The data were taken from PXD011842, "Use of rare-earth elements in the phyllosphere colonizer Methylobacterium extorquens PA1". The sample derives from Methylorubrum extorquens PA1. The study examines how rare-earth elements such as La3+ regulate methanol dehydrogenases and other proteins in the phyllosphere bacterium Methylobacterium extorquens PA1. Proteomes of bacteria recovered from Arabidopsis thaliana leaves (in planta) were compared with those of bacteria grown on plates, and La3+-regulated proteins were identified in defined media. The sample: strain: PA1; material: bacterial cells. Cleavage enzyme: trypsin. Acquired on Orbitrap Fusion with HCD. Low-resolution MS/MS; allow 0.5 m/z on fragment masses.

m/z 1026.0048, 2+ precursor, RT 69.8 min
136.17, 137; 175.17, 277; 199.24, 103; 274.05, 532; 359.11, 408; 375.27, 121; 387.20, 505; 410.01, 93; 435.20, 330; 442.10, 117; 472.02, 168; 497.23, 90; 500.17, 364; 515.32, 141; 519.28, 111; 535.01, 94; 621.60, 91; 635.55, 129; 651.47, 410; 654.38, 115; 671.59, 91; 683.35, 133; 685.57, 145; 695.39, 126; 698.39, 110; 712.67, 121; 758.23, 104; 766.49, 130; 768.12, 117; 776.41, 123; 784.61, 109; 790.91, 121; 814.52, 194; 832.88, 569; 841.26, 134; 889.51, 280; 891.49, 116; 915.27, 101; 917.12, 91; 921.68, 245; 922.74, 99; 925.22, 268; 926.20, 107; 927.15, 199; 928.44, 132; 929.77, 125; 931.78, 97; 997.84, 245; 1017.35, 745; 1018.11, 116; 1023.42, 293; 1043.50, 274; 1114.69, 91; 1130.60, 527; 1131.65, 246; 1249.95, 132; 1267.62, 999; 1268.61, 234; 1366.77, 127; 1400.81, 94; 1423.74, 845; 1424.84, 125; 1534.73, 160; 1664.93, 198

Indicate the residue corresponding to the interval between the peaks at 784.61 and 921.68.
Spacing 137.07 -> histidine (H), residue mass 137.06.

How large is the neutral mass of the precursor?
First m/z − 1.00728, then × 2: 2049.995 Da.

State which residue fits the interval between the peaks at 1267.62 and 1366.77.
Gap of 99.15 observed, consistent with residue mass 99.07 for valine (V).

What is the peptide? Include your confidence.
1) MAAILQGVHSNYDTDLFR	0.99

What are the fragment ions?
136.17 = Y immonium | 175.17 = y1 or a2 | 274.05 = b3 | 387.20 = b4 | 435.20 = y3 | 500.17 = b5 | 651.47 = y5 | 685.57 = b7 | 712.67 = y12++ | 766.49 = y6 or b8-H2O | 776.41 = y13++ | 784.61 = b8 | 832.88 = y14++ | 889.51 = y15++ | 921.68 = b9 | 922.74 = b9 iso1 | 925.22 = y16++ | 1017.35 = p-H2O++ | 1043.50 = y8 | 1130.60 = y9 | 1131.65 = y9 iso1 | 1267.62 = y10 | 1366.77 = y11 | 1400.81 = b13 | 1423.74 = y12 | 1424.84 = y12 iso1 | 1534.73 = y13-NH3 | 1664.93 = y14

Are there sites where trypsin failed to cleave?
Zero missed sites.